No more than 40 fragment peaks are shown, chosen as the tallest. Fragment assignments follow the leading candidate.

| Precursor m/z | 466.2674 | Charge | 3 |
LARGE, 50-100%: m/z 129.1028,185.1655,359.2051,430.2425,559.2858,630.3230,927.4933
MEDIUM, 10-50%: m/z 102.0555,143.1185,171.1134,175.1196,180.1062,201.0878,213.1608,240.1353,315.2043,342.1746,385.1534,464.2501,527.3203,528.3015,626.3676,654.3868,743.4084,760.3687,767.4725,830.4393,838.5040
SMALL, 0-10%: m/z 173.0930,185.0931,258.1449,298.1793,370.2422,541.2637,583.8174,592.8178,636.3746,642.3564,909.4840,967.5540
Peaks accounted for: Imm-E at 102.0555, int AE-CO at 173.0930, y(1) at 175.1196, y(3)++ at 180.1062, int PS at 185.0931, a(2) at 185.1655, int AE at 201.0878, b(2) at 213.1608, int EK-H2O at 240.1353, int EK at 258.1449, int PSI at 298.1793, y(3)-NH3 at 342.1746, y(3) at 359.2051, y(4) at 430.2425, y(9)++ at 464.2501, y(10)++ at 528.3015, y(5) at 559.2858, y(11)-H2O++ at 583.8174, y(11)++ at 592.8178, y(6) at 630.3230, b(6)-H2O at 636.3746, y(12)++ at 642.3564, b(6) at 654.3868, y(7) at 743.4084, b(7) at 767.4725, y(8) at 830.4393, b(8) at 838.5040, y(9)-H2O at 909.4840, y(9) at 927.4933, b(9) at 967.5540
Peptide matches:
#1 LVEKPSIAEAPSR (confidence 99%)
Modifications: none; Elemental formula: C61H105N17O20; Theoretical neutral mass: 1395.7722 Da; Error: +5.9 ppm; Explained intensity: 78%; Backbone bonds with an ion: 11 of 12

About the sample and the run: Species in the dataset: Nitratidesulfovibrio vulgaris str. Hildenborough and Methanococcus maripaludis S2. Sample details: material: whole cells; medium: CCMA medium, anaerobic, 37 °C; time: stationary phase. Digestion: trypsin. Mass spectrometer: Orbitrap Exploris 480. Fragmentation method: HCD.